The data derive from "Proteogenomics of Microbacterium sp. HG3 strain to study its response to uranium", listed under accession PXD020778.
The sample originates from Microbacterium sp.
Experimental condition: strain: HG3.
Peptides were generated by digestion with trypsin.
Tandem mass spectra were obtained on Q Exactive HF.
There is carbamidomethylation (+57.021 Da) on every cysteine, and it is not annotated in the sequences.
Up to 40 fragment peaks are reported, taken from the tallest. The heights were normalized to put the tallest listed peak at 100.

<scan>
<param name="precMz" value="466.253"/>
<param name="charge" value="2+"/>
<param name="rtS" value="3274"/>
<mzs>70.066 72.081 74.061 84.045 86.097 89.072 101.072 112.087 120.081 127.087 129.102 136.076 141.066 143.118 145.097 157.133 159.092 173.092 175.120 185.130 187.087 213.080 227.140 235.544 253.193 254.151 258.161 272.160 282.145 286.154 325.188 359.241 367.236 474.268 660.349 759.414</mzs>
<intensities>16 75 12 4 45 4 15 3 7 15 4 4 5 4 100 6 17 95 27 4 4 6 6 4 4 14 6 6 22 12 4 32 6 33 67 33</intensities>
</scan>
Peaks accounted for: 175.120 -> y1 +R, 359.241 -> y3 +LA, 474.268 -> y4 +D, 660.349 -> y5 +W, 759.414 -> y6 +V, 173.092 -> b2 +TA, 272.160 -> b3 +V, 254.151 -> b3-H2O, 74.061 -> a1, 145.097 -> a2, 157.133 -> LA-CO internal, 185.130 -> LA internal, 258.161 -> VW-CO internal, 286.154 -> VW internal, 72.081 -> immonium V, 86.097 -> immonium L/I, 112.087 -> immonium R-NH3, 159.092 -> immonium W
Leading candidate: TAVWDLAR
Conf.: 99%
Modifications: none; Theoretical neutral mass: 930.4923 Da; Intensity explained: 82%; Bonds covered: 5 of 7; Precursor neutral mass: 930.491 Da